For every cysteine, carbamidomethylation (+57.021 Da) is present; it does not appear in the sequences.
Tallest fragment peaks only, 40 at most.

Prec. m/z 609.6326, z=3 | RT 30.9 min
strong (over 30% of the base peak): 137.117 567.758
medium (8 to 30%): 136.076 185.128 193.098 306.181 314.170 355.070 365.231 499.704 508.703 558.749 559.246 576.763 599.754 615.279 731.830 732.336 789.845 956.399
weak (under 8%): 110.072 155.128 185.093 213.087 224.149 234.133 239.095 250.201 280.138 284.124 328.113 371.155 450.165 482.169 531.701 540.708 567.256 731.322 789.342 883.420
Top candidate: IK[Label:13C(6)15N(2)]DPDASK[Label:13C(6)15N(2)]PEDWDER[Label:13C(6)15N(4)] - 0.85
Modifications: a heavy SILAC label on K2, a heavy SILAC label on K8 and a heavy SILAC label on R15
Formula: C59[13C]18H117N13[15N]8O29
Theoretical neutral mass: 1825.8693 Da
Intensity explained: 29%
Cleavages seen: 6 of 14
Protein match: Calreticulin (CALR, P27797)
Position in protein: 208-222
Stretches of unproven order: I1-K2, P4-K8, P9-D11, W12-D13
Peak annotations:
185.128,y1 +R[Label:13C(6)15N(4)]
314.170,y2 +E
615.279,y4 +WD
956.399,y7 +PED
731.830,y12++
789.342,y13++ +D
250.201,b2 +IK[Label:13C(6)15N(2)]
365.231,b3 +D
284.124,internal-PDA
328.113,internal-DPD
371.155,internal-PDAS
732.336,y12++ isotope
789.845,y13++ isotope

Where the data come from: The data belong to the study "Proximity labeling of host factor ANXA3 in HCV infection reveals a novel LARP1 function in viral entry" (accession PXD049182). Conditions of this sample: organism: Homo sapiens; hepatitis C virus; strain: Huh7.5; material: cell lysate streptavidin pull-down; extract: biotinylated proteins, streptavidin enrichment, in-gel trypsin digest. Digestion enzyme: trypsin. How were the spectra acquired? On Q Exactive, using HCD.